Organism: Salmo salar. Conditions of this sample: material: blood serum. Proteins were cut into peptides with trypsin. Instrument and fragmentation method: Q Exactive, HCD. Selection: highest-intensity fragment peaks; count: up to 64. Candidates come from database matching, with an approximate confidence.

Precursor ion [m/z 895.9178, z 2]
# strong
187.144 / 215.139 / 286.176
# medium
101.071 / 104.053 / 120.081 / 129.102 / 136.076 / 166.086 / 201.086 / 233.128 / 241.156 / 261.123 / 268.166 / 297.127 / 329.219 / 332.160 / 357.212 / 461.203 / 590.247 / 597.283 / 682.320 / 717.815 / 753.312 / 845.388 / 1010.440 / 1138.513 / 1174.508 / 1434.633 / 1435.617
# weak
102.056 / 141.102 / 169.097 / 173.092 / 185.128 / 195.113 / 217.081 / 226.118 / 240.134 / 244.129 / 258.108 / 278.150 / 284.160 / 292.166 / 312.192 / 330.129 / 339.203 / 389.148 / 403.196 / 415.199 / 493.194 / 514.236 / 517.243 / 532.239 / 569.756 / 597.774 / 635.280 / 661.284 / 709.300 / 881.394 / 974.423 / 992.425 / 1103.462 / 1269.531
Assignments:
y1+	166.086
y2+	297.127
y5+	682.320
y6+	845.388
y7+	974.423
y8+	1103.462
y9+	1174.508
y11+	1434.633
y11++	717.815
b2+	215.139
b3+	286.176
b4+	357.212
y11-NH3++	709.300
b3-H2O+	268.166
b4-H2O+	339.203
a2+	187.144
a4+	329.219
int. AP-CO	141.102
int. AP	169.097
int. AE-CO	173.092
int. LA	185.128
int. AE	201.086
int. PY-CO	233.128
int. AAP	240.134
int. EQ	258.108
int. PY	261.123
int. YK	292.166
int. AEE	330.129
int. APY	332.160
int. EQM	389.148
int. AAPY	403.196
int. PYAE	461.203
int. YAEE	493.194
int. KEQM	517.243
int. PYAEE	590.247
int. PYAEEY	753.312
imm Q	101.071
imm E	102.056
imm M	104.053
imm F	120.081
imm Y	136.076
Best hit: TLAAPYAEEYKEQMF
How sure: 99%
Modifications: none
Elemental formula: C82H119N17O26S
Mass error: -1.3 ppm
Intensity explained: 85%
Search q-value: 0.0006
Precursor neutral mass: 1789.821 Da
Peptide ends: one end was not made by the enzyme
Residues whose order the peaks leave open: T1-L2, P5-Y6, K11-Q13